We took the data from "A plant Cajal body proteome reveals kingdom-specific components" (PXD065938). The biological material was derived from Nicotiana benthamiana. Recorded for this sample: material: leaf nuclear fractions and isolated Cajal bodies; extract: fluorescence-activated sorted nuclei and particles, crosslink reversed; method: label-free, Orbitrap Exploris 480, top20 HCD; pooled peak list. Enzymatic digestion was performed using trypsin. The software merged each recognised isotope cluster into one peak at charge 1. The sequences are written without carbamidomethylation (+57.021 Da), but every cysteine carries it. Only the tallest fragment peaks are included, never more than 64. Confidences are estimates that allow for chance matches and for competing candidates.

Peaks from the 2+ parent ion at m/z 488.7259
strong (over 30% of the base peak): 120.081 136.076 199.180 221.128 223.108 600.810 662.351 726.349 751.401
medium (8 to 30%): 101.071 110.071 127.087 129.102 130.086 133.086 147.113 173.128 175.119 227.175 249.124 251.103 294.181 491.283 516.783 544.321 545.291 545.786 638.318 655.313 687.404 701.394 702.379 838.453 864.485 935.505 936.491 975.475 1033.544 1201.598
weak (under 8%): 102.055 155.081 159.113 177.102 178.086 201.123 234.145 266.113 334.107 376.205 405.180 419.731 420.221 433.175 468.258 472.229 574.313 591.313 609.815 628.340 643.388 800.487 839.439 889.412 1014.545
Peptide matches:
#1 SYAM(+15.99)DVFK (firm, 99%)
Mods: oxidation on M4 | Molecular formula: C44H65N9O14S | Calculated monoisotopic mass: 975.4372 Da | Precursor error: +0.1 ppm | Intensity explained: 35% | Backbone bonds with an ion: 5 of 7 | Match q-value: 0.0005
Assigned peaks: {"y_1": 147.113, "y_2": 294.181, "y_5": 655.313, "y_6": 726.349, "y_7": 889.412, "b_2": 251.103, "y_1-H2O": 129.102, "y_1-NH3": 130.086, "y_5-CH4SO": 591.313, "y_6-CH4SO": 662.351, "a_2": 223.108, "internal AM(+15.99)D": 334.107, "internal AM(+15.99)DV": 433.175, "imm(F)": 120.081, "imm(Y)": 136.076}